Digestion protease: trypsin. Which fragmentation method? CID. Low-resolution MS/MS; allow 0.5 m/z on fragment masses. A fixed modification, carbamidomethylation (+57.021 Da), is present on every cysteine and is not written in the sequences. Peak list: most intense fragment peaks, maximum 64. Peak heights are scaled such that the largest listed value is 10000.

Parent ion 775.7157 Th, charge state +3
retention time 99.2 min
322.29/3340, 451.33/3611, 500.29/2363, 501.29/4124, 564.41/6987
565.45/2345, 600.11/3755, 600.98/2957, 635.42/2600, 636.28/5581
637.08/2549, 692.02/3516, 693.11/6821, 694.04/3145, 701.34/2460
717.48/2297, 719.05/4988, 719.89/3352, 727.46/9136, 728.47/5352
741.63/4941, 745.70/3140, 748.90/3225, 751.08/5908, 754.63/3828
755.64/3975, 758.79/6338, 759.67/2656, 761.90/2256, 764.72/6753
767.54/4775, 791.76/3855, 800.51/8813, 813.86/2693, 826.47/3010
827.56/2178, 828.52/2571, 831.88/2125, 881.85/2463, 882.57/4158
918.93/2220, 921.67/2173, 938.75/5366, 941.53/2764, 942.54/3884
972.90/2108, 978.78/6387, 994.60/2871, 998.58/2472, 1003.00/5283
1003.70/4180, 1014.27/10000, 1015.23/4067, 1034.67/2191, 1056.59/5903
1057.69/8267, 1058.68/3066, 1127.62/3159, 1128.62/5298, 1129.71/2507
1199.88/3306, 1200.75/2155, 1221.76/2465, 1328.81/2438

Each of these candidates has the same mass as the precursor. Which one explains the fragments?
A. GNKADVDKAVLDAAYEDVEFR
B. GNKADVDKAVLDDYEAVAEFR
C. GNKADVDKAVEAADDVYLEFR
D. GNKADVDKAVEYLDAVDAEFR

C. Counting the matched b and y ions gives 6 for A, 7 for B, 16 for C and 11 for D.

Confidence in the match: 0.99
Interpreted peaks:
y2	322.29
y3	451.33
y4	564.41
y4 M+1	565.45
b12²⁺ or y10²⁺	600.11
b13²⁺	635.42
b14²⁺	693.11
y19³⁺	719.05
y5	727.46
y5 M+1	728.47
y14²⁺	813.86
y6	826.47
b8	828.52
b17²⁺	881.85
y7	941.53
b10	998.58
y8	1056.59
y9 or b11	1127.62